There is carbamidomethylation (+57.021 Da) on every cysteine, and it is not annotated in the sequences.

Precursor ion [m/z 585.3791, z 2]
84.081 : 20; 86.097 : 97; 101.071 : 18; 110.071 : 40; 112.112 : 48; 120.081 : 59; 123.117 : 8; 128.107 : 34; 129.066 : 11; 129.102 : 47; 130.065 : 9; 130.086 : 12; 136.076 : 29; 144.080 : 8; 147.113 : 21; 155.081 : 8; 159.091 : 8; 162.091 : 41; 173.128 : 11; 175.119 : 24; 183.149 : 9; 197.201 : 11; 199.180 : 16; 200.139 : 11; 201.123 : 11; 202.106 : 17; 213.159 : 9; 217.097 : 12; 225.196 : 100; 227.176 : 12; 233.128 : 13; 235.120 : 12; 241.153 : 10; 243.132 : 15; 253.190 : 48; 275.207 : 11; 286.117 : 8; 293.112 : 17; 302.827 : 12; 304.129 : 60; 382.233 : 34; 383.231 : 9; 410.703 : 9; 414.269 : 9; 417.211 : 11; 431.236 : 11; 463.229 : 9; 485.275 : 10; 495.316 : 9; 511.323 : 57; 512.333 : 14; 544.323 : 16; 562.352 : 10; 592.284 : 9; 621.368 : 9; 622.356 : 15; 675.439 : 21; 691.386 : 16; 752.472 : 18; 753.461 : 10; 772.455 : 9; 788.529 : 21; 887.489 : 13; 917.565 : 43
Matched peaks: 147.113 [y1]; 275.207 [y2]; 562.352 [y5]; 675.439 [y6]; 788.529 [y7]; 917.565 [y8]; 253.190 [b2]; 382.233 [b3]; 495.316 [b4]; 129.102 [y1-H2O]; 130.086 [y1-NH3]; 112.112 [a1]; 225.196 [a2]; 84.081 [immonium K-NH3]; 86.097 [immonium L/I]
Candidates:
  (+26.02)-ILEIISSLKK 75%
  anything else 25%

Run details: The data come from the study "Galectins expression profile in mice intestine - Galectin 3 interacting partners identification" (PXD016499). Source species: Mus musculus. Conditions of this sample: strain: C57BL/6; material: jejunum enterocytes. Peptides were produced with trypsin as the protease. Fragmentation was done with HCD.